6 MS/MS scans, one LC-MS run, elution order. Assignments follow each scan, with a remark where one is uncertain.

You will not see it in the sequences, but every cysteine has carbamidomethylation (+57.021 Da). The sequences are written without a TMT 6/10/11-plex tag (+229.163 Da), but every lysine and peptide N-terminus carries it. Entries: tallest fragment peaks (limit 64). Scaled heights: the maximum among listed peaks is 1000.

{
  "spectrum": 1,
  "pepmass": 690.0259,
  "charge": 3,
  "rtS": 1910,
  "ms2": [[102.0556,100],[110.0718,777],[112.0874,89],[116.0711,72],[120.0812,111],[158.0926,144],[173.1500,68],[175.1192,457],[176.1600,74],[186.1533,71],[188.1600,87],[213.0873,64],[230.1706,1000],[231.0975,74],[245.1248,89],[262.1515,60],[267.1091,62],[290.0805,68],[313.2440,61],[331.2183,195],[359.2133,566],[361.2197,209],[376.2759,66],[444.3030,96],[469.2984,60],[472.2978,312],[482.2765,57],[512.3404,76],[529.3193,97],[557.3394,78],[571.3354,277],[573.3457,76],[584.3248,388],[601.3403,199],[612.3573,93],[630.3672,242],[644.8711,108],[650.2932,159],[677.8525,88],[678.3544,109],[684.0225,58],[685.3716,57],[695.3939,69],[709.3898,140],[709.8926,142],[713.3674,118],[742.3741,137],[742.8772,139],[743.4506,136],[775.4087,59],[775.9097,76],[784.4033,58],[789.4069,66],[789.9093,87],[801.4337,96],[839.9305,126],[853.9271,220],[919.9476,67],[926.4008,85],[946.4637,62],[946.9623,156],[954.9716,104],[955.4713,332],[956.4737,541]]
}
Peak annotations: 102.0556 = imm(E); 110.0718 = imm(H); 112.0874 = imm(R-NH3); 158.0926 = y1-NH3; 175.1192 = y1; 230.1706 = intact tag; 245.1248 = y2-NH3; 262.1515 = y2; 331.2183 = a1; 359.2133 = b1; 444.3030 = a2; 472.2978 = b2; 573.3457 = a3; 601.3403 = b3; 684.0225 = p-H2O³⁺; 839.9305 = b13²⁺
Best hit: ELEEAHEAAVTRP[+15.9949]QSR
Reliability: very low
Other candidates: ELEEAH[+15.9949]EAAVTRPQSR (very low)
Localization is not certain.

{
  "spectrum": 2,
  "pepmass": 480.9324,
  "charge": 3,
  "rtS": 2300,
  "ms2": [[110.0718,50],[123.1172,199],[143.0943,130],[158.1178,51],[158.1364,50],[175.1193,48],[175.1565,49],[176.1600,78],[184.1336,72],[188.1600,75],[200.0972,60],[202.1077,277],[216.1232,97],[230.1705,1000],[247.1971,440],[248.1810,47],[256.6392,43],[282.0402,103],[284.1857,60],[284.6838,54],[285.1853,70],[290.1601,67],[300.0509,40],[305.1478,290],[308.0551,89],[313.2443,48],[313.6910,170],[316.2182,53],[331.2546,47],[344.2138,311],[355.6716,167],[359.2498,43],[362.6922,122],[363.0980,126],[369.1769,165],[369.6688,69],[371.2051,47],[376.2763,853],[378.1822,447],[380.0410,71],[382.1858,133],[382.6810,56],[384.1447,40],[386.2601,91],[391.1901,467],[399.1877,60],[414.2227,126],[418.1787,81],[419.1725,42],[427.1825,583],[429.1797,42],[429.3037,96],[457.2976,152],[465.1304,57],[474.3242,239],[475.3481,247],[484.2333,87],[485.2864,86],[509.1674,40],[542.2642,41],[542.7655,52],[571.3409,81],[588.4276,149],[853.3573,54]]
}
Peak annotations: 230.1705 = intact tag; 316.2182 = a1; 344.2138 = b1; 359.2498 = y1-NH3; 362.6922 = y4-NH3²⁺; 371.2051 = y4²⁺; 376.2763 = y1; 429.3037 = a2; 457.2976 = b2; 475.3481 = y2; 484.2333 = y6-NH3²⁺; 571.3409 = b3; 588.4276 = y3; 853.3573 = b5
Best hit: NINEDIVK plus a calcium ion in place of two protons (+37.947 Da), site not determined
Reliability: high

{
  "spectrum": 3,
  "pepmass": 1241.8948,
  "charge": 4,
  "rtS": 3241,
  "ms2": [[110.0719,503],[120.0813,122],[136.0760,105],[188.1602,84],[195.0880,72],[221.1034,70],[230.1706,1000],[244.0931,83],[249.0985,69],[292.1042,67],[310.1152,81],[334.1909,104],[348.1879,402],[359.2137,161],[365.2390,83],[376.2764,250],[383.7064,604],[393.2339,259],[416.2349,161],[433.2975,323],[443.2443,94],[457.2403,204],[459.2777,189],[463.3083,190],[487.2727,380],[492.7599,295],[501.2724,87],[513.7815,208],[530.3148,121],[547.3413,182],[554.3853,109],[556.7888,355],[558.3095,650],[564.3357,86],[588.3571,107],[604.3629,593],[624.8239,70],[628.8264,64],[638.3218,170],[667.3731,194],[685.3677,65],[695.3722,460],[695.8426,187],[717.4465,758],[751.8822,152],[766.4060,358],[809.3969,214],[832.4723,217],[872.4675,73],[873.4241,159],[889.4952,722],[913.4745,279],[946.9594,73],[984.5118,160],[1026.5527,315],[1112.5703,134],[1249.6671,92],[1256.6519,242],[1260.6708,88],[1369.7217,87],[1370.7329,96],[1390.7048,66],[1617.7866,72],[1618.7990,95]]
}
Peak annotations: 110.0719 = imm(H); 120.0813 = imm(F); 136.0760 = imm(Y); 195.0880 = int HG; 230.1706 = intact tag; 244.0931 = int DQ; 310.1152 = int HGD; 348.1879 = b5²⁺; 359.2137 = b1; 376.2764 = y1; 383.7064 = b6²⁺; 416.2349 = b2; 433.2975 = y2; 457.2403 = b7²⁺; 459.2777 = a3; 487.2727 = b3; 492.7599 = b8²⁺; 513.7815 = y8²⁺; 530.3148 = y3-NH3; 547.3413 = y3; 554.3853 = int PVK; 556.7888 = b9²⁺; 558.3095 = b4; 604.3629 = y4; 628.8264 = y10²⁺; 638.3218 = b10²⁺; 667.3731 = a5; 685.3677 = y11²⁺; 695.3722 = b5; 717.4465 = y5; 751.8822 = b12²⁺; 766.4060 = b6; 809.3969 = b13²⁺; 832.4723 = y6; 872.4675 = y7-NH3; 873.4241 = b14²⁺; 889.4952 = y7; 913.4745 = b7; 946.9594 = b15²⁺; 984.5118 = b8; 1026.5527 = y8; 1112.5703 = b9; 1256.6519 = y10; 1369.7217 = y11; 1370.7329 = y11 13C; 1617.7866 = b13; 1618.7990 = b25-NH3²⁺
Best hit: EGAAHAFAQYNLDQFTPVKIEGYEDQVLITEHGDLGNGK with an M+2 precursor
Reliability: high
Other candidates: EGAAHAFAQYNLDQFTPVKIEGYEDQ[+0.9840]VLITEHGDLGNGK with an M+1 precursor (very low)
The extra dalton could be deamidation or an isotope peak.

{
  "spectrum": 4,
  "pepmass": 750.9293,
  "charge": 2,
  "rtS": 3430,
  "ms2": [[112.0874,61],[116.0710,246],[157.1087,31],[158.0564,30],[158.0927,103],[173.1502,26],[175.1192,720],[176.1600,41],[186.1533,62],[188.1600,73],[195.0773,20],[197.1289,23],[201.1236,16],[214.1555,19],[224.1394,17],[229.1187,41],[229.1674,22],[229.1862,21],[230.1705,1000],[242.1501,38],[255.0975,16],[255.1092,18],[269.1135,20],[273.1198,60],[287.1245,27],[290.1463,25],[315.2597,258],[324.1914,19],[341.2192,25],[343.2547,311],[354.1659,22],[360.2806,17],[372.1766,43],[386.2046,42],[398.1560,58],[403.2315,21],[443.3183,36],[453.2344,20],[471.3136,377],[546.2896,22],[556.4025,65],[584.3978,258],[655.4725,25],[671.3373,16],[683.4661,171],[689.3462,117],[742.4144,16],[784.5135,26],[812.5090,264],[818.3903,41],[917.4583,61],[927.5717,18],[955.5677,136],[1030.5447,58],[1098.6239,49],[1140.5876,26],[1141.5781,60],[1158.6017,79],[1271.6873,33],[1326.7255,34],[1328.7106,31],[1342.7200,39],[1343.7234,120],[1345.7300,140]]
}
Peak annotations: 112.0874 = imm(R-NH3); 157.1087 = y1-H2O; 158.0927 = y1-NH3; 175.1192 = y1; 201.1236 = int VE-CO; 214.1555 = int QL-CO; 229.1187 = int VE; 230.1705 = intact tag; 242.1501 = int QL; 269.1135 = int E[+14.0157]E[+14.0157]-H2O; 273.1198 = y2-NH3; 287.1245 = int E[+14.0157]E[+14.0157]; 290.1463 = y2; 315.2597 = a1; 341.2192 = int QLV; 343.2547 = b1; 354.1659 = int VEE[+14.0157]-H2O; 372.1766 = int VEE[+14.0157]; 386.2046 = y3-NH3; 403.2315 = y3; 443.3183 = a2; 471.3136 = b2; 546.2896 = y4; 556.4025 = a3; 584.3978 = b3; 655.4725 = a4; 671.3373 = y5-H2O; 683.4661 = b4; 689.3462 = y5; 742.4144 = p-NH3²⁺; 784.5135 = a5; 812.5090 = b5; 818.3903 = y6; 917.4583 = y7; 927.5717 = a6; 955.5677 = b6; 1030.5447 = y8; 1098.6239 = b7; 1140.5876 = y9-H2O; 1141.5781 = y9-NH3; 1158.6017 = y9; 1326.7255 = b9
Best hit: IQLVEE[+14.0157]E[+14.0157]LDR
Reliability: high

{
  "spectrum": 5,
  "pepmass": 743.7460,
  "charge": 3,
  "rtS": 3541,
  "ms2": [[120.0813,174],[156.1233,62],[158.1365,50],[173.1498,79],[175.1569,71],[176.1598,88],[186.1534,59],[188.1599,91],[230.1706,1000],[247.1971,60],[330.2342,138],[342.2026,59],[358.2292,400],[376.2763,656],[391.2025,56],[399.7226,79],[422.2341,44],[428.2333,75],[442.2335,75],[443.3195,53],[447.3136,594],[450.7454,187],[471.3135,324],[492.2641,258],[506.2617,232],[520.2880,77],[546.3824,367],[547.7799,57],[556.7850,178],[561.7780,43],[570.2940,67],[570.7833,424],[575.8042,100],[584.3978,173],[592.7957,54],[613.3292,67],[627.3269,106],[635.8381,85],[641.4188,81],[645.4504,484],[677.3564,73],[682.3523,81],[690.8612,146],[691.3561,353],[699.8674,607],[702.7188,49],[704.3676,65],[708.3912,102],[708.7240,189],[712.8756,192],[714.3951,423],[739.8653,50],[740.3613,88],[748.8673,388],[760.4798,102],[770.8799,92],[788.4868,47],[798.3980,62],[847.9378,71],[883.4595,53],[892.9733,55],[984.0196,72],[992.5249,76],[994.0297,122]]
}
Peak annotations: 120.0813 = imm(F); 230.1706 = intact tag; 330.2342 = a1; 358.2292 = b1; 376.2763 = y1; 391.2025 = y5-NH3²⁺; 443.3195 = a2; 447.3136 = y2; 471.3135 = b2; 520.2880 = y7²⁺; 546.3824 = y3; 575.8042 = y8-H2O²⁺; 584.3978 = b3; 645.4504 = y4
Best hit: QLITFTQELQDVVAK and a calcium ion in place of two protons (+37.947 Da), position not fixed by the fragments
Reliability: high

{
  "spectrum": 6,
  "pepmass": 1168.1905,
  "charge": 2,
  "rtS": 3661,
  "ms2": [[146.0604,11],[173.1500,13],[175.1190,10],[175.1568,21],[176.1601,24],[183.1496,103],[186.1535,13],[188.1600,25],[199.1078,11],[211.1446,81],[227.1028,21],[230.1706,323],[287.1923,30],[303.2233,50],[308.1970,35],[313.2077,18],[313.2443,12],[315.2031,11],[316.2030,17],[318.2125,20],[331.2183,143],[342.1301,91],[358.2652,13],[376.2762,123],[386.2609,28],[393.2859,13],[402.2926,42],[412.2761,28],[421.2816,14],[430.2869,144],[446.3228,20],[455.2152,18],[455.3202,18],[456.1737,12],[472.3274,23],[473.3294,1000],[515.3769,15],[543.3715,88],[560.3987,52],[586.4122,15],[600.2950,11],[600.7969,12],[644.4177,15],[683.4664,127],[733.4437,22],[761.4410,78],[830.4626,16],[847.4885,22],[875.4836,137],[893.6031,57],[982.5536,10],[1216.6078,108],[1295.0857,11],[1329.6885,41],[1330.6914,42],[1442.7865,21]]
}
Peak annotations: 183.1496 = int IP-CO; 199.1078 = int PE-CO; 211.1446 = int IP; 227.1028 = int PE; 230.1706 = intact tag; 303.2233 = a1; 308.1970 = int PLP; 331.2183 = b1; 342.1301 = int PED; 358.2652 = y1-H2O; 376.2762 = y1; 402.2926 = a2; 412.2761 = b2-H2O; 421.2816 = int IPLP; 430.2869 = b2; 455.2152 = int PEDL; 455.3202 = y2-H2O; 456.1737 = int NPED; 473.3294 = y2; 515.3769 = a3; 543.3715 = b3; 586.4122 = y3; 683.4664 = y4; 733.4437 = a4; 761.4410 = b4; 847.4885 = a5; 875.4836 = b5; 893.6031 = y6; 1216.6078 = b8; 1329.6885 = b9; 1330.6914 = b9 13C; 1442.7865 = b10
Best hit: TVLW[+31.9898]NPEDLIPLPIPK
Reliability: high

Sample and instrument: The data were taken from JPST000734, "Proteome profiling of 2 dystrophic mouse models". The sample comes from Mus musculus. Sample conditions: strain: C57BL/6 background; material: tibialis anterior muscle; health: mixed: healthy and Duchenne muscular dystrophy models; multiplexed genotypes: wild type, mdx, mdx52 (3 mice each); fraction: IEF fraction 43. Enzymatic digestion was performed using trypsin. Spectra were recorded on Q Exactive using HCD fragmentation.